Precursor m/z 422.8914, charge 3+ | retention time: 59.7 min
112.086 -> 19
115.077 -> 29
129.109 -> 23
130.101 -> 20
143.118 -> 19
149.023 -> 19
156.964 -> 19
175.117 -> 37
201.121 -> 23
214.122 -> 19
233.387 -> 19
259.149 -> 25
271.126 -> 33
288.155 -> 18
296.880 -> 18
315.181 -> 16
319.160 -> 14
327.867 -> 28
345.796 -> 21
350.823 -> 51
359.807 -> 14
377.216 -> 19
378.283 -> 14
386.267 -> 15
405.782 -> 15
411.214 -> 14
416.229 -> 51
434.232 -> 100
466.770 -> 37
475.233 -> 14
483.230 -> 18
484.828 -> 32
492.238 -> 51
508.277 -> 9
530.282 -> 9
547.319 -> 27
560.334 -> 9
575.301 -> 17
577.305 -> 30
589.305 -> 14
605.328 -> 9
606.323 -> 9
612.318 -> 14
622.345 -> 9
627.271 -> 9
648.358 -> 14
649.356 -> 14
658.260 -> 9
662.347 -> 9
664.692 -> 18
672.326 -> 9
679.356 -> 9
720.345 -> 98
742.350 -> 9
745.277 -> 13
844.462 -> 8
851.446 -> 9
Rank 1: MRFGLDLGTTR
Certainty: 99%
Theoretical neutral mass: 1265.6550 Da
Precursor mass error: -2.1 ppm
Share of listed intensity explained: 36%
Bond coverage: 6 of 10
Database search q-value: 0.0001
Source protein: Molecular chaperone (Cgl2378, Q8NN35)
Taxon: Corynebacterium glutamicum
Measured neutral mass: 1265.652 Da
Identified fragments: 112.086 [imm R-NH3], 175.117 [y1+], 271.126 [b2-NH3+], 377.216 [y3+], 416.229 [y4-H2O+], 434.232 [y4+], 492.238 [b4+], 547.319 [y5+], 605.328 [b5+], 662.347 [y6+], 720.345 [b6+]

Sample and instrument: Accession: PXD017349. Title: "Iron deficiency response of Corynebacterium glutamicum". The biological source of the sample is Corynebacterium glutamicum ATCC 13032. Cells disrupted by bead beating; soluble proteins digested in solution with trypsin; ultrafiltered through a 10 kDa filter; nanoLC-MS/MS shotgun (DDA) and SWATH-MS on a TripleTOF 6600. Sample conditions: strain: ATCC 13032; genotype: wild type; material: cells; medium: glucose minimal medium; time: late exponential phase; treatment: regular iron; dose: 36 µM iron. Protein cleavage by trypsin. The instrument in this experiment was TripleTOF 6600.